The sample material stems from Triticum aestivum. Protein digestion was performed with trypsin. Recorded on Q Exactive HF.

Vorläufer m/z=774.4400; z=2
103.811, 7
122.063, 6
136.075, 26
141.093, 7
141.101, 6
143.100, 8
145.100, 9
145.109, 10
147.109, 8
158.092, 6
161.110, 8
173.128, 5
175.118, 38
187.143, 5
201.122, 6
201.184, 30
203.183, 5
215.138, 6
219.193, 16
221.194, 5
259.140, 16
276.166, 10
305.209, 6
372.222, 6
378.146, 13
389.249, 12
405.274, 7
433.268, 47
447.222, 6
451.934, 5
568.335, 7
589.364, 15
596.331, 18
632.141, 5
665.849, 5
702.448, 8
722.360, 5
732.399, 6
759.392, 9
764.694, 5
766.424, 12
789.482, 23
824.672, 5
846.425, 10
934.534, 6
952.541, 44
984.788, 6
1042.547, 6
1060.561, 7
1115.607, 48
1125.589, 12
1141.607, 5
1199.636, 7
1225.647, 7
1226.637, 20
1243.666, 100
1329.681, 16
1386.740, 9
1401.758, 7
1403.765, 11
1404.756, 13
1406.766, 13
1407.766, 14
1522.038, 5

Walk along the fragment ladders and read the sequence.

The precursor at m/z 774.4400, charge 2+, has a neutral mass of 1546.865 Da.

Series: y; read from: C-terminus; start: water plus a proton (19.018):
y1 175.118: +156.100 = R
y2 276.166: +101.048 = T
y3 389.249: +113.083 = L/I
y5 589.364: +200.115 = a gap consistent with L/I + S, or T + V
y6 702.448: +113.084 = L/I
y7 789.482: +87.034 = S
y8 952.541: +163.059 = Y
y9 1115.607: +163.066 = Y
From the last y ion up to MH+: 432.27 = Q with the terminal +304.21

Reading from the N-terminal end, the b series starts at a proton (1.007):
b1 433.268: +432.261 = Q with the terminal +304.21
b2 596.331: +163.063 = Y
b3 759.392: +163.061 = Y
b4 846.425: +87.033 = S
b6 1060.561: +214.136 = a gap consistent with L/I + T

Given the precursor mass, the b ion at 1060.561 and the y ion at 589.364 break bonds that are 101.04 apart: T
Given the precursor mass, the b ion at 1060.561 and the y ion at 389.249 break bonds that are 99.07 apart: V

(itraq8)-QYYSITVLTR, calculated mass 1546.866 Da, is the peptide that was matched. Telling L from I takes more than these masses.

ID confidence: 99%
Identified fragments: imm(Y) = 136.075, y1-NH3+ = 158.092, int. SI-CO = 173.128, y1+ = 175.118, int. IT-CO = 187.143, int. SI = 201.122, int. IT = 215.138, y2-NH3+ = 259.140, y2+ = 276.166, tag ion = 305.209, y3-NH3+ = 372.222, y3+ = 389.249, a1+ = 405.274, b1+ = 433.268, a2+ = 568.335, y5+ = 589.364, b2+ = 596.331, y6+ = 702.448, b3+ = 759.392, y7+ = 789.482, b4+ = 846.425, y8-H2O+ = 934.534, y8+ = 952.541, b6-H2O+ = 1042.547, b6+ = 1060.561, y9+ = 1115.607, b7-H2O+ = 1141.607